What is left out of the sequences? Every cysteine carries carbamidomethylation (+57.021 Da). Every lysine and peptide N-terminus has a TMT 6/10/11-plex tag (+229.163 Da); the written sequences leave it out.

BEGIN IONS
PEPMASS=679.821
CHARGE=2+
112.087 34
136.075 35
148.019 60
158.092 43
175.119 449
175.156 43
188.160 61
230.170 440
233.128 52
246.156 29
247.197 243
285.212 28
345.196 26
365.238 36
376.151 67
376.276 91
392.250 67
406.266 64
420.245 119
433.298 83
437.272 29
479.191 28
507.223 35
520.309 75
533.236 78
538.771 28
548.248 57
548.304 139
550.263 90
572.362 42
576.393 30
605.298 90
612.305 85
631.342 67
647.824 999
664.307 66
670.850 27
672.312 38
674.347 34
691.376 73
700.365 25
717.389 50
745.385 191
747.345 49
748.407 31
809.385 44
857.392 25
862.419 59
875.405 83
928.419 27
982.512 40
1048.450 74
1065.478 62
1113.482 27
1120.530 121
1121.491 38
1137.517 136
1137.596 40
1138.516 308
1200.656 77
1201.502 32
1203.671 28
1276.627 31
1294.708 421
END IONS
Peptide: W(kyn)QM(ox)NPYDR 0.90
PTMs: oxidation to kynurenine on W1 and oxidation on M3
Elemental formula: C56[13C]4H88N15[15N]O18S
Explained intensity: 51%
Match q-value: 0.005
Matched peaks: immonium R-NH3 = 112.087; immonium Y = 136.075; y1-NH3 = 158.092; y1 = 175.119; intact tag = 230.170; a1 = 392.250; b1 = 420.245; a2 = 520.309; y4-NH3 = 533.236; b2 = 548.304; y4 = 550.263; b3-CH4SO = 631.342; precursor-CH4SO^2 = 647.824; y5 = 664.307; b4-CH4SO = 745.385; y6-CH4SO = 747.345; b4 = 809.385; y7-CH4SO = 875.405; b7-CH4SO = 1120.530

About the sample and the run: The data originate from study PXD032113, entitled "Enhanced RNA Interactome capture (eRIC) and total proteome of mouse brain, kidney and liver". The sample was taken from Mus musculus. The proteins had been digested by trypsin. Instrument of acquisition: Orbitrap Fusion Lumos.